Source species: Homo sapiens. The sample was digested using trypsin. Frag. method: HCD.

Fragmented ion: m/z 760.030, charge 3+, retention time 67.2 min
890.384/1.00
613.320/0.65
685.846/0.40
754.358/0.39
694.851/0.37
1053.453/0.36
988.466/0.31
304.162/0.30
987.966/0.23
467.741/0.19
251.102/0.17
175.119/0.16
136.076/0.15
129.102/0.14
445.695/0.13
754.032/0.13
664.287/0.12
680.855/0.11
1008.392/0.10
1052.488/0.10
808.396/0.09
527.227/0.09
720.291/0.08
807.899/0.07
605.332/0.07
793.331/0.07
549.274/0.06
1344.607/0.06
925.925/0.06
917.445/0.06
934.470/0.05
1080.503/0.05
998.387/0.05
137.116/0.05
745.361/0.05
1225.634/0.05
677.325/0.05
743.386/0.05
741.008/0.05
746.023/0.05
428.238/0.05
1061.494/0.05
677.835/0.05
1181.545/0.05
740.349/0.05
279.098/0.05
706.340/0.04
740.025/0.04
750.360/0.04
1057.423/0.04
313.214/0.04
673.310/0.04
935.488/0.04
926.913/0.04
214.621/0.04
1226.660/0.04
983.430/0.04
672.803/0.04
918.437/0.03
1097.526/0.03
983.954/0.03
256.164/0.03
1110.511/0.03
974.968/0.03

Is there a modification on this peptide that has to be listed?
No, nothing to report.

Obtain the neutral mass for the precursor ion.
Computed: 2277.068 Da. Method: (m/z − 1.00728) × 3.

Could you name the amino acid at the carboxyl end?
Arginine (R).

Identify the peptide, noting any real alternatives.
RRDITYEYKYPEGSSEER
Reliability: 0.99

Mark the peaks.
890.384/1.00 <y8>
613.320/0.65 <b9++>
685.846/0.40 <b10-H2O++>
754.358/0.39 <p-NH3+++>
694.851/0.37 <b10++>
1053.453/0.36 <y9>
988.466/0.31 <b16++ isotope>
304.162/0.30 <y2>
987.966/0.23 <b16++>
467.741/0.19 <b7++>
251.102/0.17 <none>
175.119/0.16 <y1>
136.076/0.15 <immonium Y>
129.102/0.14 <none>
445.695/0.13 <y8++>
754.032/0.13 <p-H2O+++>
664.287/0.12 <y6>
680.855/0.11 <none>
1008.392/0.10 <none>
1052.488/0.10 <b17++>
808.396/0.09 <b12++ isotope>
527.227/0.09 <y9++>
720.291/0.08 <none>
807.899/0.07 <b12++>
605.332/0.07 <none>
793.331/0.07 <y7>
549.274/0.06 <b8++>
1344.607/0.06 <y11>
925.925/0.06 <y15++>
917.445/0.06 <b7-NH3>
934.470/0.05 <b7>
1080.503/0.05 <b8-NH3>
998.387/0.05 <none>
137.116/0.05 <none>
745.361/0.05 <none>
1225.634/0.05 <b9>
677.325/0.05 <none>
743.386/0.05 <b11++>
741.008/0.05 <none>
746.023/0.05 <none>
428.238/0.05 <b3>
1061.494/0.05 <y17++>
677.835/0.05 <none>
1181.545/0.05 <y10>
740.349/0.05 <none>
279.098/0.05 <none>
706.340/0.04 <none>
740.025/0.04 <none>
750.360/0.04 <none>
1057.423/0.04 <none>
313.214/0.04 <b2>
673.310/0.04 <y11++ isotope>
935.488/0.04 <none>
926.913/0.04 <none>
214.621/0.04 <b3++>
1226.660/0.04 <none>
983.430/0.04 <y16++>
672.803/0.04 <y11++>
918.437/0.03 <none>
1097.526/0.03 <b8>
983.954/0.03 <none>
256.164/0.03 <none>
1110.511/0.03 <none>
974.968/0.03 <none>

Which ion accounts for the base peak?
The peak at m/z 890.384 comes from y8, that is, the last 8 residues (PEGSSEER), charge 1+.

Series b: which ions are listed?
b2, b3, b7, b8, b9, b10, b11, b12, b16 and b17.